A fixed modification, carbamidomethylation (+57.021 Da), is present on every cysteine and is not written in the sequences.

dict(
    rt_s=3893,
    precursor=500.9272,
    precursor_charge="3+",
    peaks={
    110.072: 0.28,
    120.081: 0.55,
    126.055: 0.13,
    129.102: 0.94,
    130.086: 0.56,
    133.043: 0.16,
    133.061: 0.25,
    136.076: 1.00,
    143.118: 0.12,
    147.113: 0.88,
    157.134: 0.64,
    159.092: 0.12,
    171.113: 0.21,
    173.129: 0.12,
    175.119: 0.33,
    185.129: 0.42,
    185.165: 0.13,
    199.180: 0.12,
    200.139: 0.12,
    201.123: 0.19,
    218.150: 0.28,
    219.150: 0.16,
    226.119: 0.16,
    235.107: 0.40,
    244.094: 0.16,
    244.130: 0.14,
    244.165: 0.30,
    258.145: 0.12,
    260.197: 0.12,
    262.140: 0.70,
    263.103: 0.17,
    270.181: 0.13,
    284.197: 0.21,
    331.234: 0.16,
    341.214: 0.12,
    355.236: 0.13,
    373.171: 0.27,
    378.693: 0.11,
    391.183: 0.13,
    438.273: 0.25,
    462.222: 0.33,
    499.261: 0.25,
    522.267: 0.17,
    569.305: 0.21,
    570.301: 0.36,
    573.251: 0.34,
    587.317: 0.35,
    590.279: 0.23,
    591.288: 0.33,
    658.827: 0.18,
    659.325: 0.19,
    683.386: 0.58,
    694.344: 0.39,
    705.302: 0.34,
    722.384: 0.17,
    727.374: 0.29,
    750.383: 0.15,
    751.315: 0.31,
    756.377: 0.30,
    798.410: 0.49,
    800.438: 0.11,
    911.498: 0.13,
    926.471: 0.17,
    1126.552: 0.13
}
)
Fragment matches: 147.113: y1; 262.140: y2; 391.183: y3; 462.222: y4; 590.279: y5; 705.302: y6; 658.827: y11^2; 694.344: y12^2; 185.129: b2; 683.386: b6; 911.498: b8; 129.102: y1-H2O; 130.086: y1-NH3; 244.130: y2-H2O; 373.171: y3-H2O; 573.251: y5-NH3; 219.150: b4-NH3^2; 157.134: a2; 499.261: internal-LRND; 659.325: y11^2 13C
Ranking:
1) IALRNDLDQAEDK	0.99
Formula: C62H105N19O24; Calculated mass: 1499.7580 Da; Mass error: +1.2 ppm

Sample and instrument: The biological material was derived from Homo sapiens. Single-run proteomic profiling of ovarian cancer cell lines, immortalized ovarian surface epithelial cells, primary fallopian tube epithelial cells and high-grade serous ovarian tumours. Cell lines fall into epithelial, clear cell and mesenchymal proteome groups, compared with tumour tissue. Experimental condition: material: cell line; strain: OVCAR3. The digestion used trypsin. Fragmentation by HCD.